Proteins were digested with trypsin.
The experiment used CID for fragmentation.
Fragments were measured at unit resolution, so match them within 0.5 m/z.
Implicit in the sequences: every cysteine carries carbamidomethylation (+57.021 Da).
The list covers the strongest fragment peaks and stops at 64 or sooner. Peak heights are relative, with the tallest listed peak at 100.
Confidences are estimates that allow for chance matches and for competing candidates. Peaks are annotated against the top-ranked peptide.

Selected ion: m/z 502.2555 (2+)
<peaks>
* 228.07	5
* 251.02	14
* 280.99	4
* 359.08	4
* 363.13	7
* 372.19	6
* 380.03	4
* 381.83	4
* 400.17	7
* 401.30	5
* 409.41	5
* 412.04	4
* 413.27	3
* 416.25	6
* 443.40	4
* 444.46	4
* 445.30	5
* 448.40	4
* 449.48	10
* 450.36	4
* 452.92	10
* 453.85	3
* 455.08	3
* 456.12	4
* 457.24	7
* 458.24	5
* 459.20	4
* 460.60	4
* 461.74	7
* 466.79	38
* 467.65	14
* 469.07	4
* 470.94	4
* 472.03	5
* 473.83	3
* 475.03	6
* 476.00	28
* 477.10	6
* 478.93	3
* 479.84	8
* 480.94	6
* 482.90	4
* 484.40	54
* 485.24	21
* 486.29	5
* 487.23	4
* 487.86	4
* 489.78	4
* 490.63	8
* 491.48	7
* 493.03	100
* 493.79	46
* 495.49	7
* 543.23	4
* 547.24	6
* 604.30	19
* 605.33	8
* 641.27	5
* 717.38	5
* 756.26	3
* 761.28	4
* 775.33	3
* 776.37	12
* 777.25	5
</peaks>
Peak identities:
363.13: y3
476.00: y4
604.30: y5
717.38: y6
400.17: b4
641.27: b6
756.26: b7
493.03: precursor-H2O++
477.10: y4 M+1
605.33: y5 M+1
Match: GDNIQIDTK
Assignment confidence: high, 99%
Matched intensity: 30%
Bond coverage: 5 of 8
Precursor neutral mass: 1002.496 Da
Stretches of unproven order: G1-N3, T8-K9